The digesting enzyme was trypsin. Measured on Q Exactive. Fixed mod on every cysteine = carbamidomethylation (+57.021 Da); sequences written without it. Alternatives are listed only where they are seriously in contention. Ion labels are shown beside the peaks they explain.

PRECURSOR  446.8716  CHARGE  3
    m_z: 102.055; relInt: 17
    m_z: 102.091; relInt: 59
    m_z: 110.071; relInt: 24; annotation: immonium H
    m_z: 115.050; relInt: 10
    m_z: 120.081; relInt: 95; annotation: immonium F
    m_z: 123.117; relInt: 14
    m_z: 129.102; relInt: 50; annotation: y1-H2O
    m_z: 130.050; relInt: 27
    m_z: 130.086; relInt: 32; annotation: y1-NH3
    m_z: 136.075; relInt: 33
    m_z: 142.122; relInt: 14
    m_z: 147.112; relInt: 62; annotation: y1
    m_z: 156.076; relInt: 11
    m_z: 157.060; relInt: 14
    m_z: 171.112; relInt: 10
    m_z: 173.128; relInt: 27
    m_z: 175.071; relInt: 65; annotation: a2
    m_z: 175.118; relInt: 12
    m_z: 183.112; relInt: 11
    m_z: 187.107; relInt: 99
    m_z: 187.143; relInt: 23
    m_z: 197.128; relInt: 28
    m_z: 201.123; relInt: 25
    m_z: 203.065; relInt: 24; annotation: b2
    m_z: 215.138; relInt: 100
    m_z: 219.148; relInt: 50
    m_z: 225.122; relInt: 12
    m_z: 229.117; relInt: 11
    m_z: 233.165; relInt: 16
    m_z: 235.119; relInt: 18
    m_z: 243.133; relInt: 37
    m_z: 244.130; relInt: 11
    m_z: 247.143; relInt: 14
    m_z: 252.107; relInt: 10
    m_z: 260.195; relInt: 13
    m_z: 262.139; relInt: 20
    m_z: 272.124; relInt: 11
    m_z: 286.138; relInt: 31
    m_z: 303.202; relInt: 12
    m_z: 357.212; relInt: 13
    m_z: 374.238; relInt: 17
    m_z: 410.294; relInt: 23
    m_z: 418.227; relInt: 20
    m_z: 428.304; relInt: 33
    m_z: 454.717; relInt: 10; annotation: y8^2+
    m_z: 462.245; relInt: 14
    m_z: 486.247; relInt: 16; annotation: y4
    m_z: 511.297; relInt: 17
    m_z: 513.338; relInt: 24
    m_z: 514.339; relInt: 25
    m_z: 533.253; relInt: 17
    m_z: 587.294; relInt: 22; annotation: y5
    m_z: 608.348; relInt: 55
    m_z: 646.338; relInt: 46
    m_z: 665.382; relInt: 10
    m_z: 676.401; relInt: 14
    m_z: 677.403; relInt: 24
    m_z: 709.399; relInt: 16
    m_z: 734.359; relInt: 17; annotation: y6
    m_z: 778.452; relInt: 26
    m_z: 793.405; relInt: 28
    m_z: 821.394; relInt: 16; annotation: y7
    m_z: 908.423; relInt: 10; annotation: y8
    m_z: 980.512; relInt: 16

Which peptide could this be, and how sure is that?
- DSLDSSFTHAMK	secure, 99%
Looks chimeric with: IELGDVTPHNIK, charge 3, m/z 445.91; its peaks: b2 243.133, y2 260.195, y3 374.238, y4 511.297, y5 608.348, y6 709.399, y9 980.512